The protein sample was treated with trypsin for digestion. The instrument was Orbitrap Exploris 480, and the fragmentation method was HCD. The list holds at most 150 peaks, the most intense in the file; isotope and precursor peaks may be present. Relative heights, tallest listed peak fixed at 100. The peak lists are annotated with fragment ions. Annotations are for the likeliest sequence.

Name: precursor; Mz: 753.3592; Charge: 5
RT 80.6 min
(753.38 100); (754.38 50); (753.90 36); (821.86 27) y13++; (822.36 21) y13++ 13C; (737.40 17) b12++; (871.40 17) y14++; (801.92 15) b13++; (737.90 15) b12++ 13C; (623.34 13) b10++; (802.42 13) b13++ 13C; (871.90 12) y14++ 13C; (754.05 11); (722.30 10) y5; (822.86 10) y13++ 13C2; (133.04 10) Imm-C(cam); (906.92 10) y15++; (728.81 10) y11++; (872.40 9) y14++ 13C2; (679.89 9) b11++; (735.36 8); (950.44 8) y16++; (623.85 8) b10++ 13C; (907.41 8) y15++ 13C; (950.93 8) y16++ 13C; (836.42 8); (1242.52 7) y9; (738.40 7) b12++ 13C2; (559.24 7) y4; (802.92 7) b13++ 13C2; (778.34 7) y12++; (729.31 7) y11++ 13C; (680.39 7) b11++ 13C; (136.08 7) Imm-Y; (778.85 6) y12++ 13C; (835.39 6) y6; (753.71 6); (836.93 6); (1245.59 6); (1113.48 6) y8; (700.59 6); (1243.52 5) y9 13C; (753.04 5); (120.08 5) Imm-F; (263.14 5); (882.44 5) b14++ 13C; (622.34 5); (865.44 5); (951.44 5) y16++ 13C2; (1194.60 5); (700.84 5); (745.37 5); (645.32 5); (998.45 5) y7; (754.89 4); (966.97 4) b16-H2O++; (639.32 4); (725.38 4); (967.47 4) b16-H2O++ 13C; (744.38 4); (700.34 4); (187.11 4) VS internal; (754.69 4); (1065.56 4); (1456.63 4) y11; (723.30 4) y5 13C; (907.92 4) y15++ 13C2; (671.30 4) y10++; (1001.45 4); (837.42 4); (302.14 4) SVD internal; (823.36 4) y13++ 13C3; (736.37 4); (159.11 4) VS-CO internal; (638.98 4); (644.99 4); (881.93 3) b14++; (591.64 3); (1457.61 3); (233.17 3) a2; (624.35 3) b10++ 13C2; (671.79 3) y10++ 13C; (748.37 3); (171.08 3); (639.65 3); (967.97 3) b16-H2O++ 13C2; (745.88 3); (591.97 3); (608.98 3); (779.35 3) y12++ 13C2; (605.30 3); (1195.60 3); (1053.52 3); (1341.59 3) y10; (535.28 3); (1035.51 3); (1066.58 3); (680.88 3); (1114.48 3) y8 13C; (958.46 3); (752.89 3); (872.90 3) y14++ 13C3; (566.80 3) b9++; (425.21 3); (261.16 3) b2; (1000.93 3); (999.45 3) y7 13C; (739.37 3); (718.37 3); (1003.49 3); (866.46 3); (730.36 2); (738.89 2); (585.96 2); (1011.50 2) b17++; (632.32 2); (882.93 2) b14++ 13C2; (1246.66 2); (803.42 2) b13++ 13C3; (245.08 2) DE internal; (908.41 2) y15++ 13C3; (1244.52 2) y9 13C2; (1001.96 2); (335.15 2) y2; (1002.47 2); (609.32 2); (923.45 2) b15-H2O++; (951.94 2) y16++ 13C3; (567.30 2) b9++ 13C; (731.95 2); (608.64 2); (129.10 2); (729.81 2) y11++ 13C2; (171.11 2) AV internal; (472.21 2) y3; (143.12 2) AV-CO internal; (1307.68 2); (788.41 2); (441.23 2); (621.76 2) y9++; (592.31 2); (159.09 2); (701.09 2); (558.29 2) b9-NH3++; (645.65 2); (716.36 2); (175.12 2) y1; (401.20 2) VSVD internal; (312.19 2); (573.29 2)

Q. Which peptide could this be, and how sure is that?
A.
1. LFYHKPQFAILDEC[Carbamidomethyl]TSAVSVDVEDYIYSHC[Carbamidomethyl]R 0.99
Probable co-eluting peptide: TPIESLFIEATER (2+, m/z 753.40): 312.19 -> b3 | 441.23 -> b4 | 718.37 -> y6 | 865.44 -> y7 | 1065.56 -> y9 | 1194.60 -> y10 | 1307.68 -> y11